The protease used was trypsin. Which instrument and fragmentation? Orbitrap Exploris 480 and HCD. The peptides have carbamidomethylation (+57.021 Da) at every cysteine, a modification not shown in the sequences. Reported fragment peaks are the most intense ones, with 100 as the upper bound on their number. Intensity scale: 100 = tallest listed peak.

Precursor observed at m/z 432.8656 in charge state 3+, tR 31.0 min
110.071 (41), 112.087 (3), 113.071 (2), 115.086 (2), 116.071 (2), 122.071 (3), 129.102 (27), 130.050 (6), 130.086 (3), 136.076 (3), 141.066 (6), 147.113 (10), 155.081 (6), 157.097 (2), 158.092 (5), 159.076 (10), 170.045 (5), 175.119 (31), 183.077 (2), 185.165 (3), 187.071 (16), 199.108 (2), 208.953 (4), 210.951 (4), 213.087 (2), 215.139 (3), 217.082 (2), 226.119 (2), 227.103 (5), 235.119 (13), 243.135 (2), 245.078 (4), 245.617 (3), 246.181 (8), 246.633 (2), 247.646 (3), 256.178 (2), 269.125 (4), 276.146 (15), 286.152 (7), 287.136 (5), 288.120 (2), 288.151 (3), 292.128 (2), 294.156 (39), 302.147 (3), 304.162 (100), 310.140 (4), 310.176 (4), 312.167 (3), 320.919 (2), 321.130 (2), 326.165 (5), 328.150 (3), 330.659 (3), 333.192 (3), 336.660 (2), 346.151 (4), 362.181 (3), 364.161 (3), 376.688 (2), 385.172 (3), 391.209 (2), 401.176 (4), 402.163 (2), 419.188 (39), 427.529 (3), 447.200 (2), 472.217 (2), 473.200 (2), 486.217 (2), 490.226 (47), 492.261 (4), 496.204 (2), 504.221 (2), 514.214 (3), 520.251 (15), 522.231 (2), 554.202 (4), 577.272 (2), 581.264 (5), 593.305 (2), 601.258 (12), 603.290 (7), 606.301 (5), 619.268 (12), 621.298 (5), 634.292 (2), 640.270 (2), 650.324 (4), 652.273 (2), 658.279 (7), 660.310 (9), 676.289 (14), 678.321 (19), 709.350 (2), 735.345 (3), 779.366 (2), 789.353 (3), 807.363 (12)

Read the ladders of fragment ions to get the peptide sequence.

With a charge of 3+, the precursor at m/z 432.8656 amounts to 1295.575 Da as a neutral molecule.

Stepping through the y ions from the C-terminus, beginning from water plus a proton (19.018):
y1 175.119: +156.101 = R
y2 304.162: +129.043 = E
y3 419.188: +115.026 = D
y4 490.226: +71.038 = A
y5 619.268: +129.042 = E
y6 676.289: +57.021 = G
The gap from the last y ion to the whole peptide (MH+) is 620.29, which corresponds to an open gap

From the N-terminus, the b series, with one proton (1.007) as its origin:
b? 157.097: +156.090 = a gap (could be R, or G + V, in either order)
b? 294.156: +137.059 = H
b? 391.209: +97.053 = P
b? 520.251: +129.042 = E
b? 621.298: +101.047 = T
b? 678.321: +57.023 = G
b? 807.363: +129.042 = E

Sequence with mass gaps: [156.090 Da]HPETGEADER.

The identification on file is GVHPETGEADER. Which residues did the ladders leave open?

- GV: calculated 156.090, observed 156.090
Total: 1295.574 Da calculated, 1295.575 Da from the precursor.

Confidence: very high
Marked peaks:
imm(H) 110.071
imm(R-NH3) 112.087
a2 129.102
internal TG-H2O 141.066
b2 157.097
y1-NH3 158.092
internal TG 159.076
y1 175.119
internal GE 187.071
internal PE-CO 199.108
internal DE-CO 217.082
internal PE 227.103
internal HP 235.119
internal DE 245.078
y4++ 245.617
b3-H2O 276.146
y2-H2O 286.152
y2-NH3 287.136
internal ETG 288.120
b3 294.156
b6-H2O++ 302.147
y2 304.162
y5++ 310.140
internal PET 328.150
b7-H2O++ 330.659
internal HPE-H2O 346.151
internal HPE 364.161
internal PETG 385.172
b4 391.209
y3-H2O 401.176
y3-NH3 402.163
y3 419.188
y4-H2O 472.217
y4-NH3 473.200
y4 490.226
internal PETGE 514.214
b5 520.251
a6 593.305
y5-H2O 601.258
b6-H2O 603.290
y5 619.268
b6 621.298
a7 650.324
y6-H2O 658.279
b7-H2O 660.310
y6 676.289
b7 678.321
a8 779.366
b8-H2O 789.353
b8 807.363